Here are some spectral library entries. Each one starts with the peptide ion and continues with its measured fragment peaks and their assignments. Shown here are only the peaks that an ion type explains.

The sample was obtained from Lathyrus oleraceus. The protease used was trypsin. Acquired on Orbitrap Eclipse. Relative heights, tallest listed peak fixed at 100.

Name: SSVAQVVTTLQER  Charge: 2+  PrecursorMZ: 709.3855
101.071 / 9.9 imm(Q)
158.093 / 3.1 y1-NH3
175.071 / 3.7 b2
175.119 / 9.2 y1
200.103 / 17.5 internal AQ
228.134 / 4.7 internal QV
256.129 / 37.6 b3-H2O
274.140 / 10.4 b3
299.172 / 9.8 internal VAQ
304.163 / 3.2 y2
327.167 / 6.0 b4-H2O
345.177 / 12.8 b4
398.240 / 3.0 internal VAQV
432.220 / 7.4 y3
455.226 / 6.4 b5-H2O
473.236 / 6.8 b5
528.293 / 6.5 y9-H2O^2
545.305 / 7.8 y4
554.296 / 4.4 b6-H2O
555.282 / 3.0 b6-NH3
572.305 / 9.1 b6
646.351 / 17.9 y5
747.400 / 54.2 y6
846.468 / 100.0 y7
945.536 / 62.1 y8
1056.571 / 7.2 y9-NH3
1073.595 / 36.8 y9
1127.605 / 4.1 y10-NH3
1144.632 / 25.6 y10
Probability correct: 99%